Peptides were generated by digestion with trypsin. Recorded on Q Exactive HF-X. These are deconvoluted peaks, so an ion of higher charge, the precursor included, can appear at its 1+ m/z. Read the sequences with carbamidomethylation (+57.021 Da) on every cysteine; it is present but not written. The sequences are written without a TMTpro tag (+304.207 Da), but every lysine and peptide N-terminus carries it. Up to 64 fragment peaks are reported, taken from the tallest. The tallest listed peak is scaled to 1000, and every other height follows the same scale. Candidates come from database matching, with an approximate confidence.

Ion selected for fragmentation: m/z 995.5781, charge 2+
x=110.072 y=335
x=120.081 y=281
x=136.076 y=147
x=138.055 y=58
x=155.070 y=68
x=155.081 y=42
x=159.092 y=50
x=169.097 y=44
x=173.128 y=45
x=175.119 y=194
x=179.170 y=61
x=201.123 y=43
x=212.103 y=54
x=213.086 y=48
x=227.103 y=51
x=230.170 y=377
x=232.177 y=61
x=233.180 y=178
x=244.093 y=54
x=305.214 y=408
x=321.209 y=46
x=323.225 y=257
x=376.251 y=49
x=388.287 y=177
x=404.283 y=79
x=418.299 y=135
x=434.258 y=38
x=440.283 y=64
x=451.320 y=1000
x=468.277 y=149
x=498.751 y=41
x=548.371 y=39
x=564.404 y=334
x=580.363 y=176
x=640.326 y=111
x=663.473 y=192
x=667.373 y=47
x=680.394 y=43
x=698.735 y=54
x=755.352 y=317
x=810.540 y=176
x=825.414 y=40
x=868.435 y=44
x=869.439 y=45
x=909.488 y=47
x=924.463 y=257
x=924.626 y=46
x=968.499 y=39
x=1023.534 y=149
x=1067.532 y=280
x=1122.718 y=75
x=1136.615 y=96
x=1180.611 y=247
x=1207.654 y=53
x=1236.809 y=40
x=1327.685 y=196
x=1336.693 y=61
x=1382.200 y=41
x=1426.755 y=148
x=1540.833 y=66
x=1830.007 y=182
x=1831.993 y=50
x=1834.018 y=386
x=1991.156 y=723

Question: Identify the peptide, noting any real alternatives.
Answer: YGDDIGAALFVLK (confident)

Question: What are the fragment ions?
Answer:
451.320,y1
564.404,y2
663.473,y3
810.540,y4
1122.718,y8
468.277,b1
640.326,b3
755.352,b4
868.435,b5
1067.532,b8
1180.611,b9
1327.685,b10
1426.755,b11
440.283,a1
120.081,imm F
136.076,imm Y
305.214,tag ion
869.439,b5 iso1

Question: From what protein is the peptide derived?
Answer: Distal membrane-arm assembly complex protein 2 (DMAC2, A0A9F5J3Y7), residues 102 to 114.

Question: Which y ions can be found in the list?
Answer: y1, y2, y3, y4 and y8.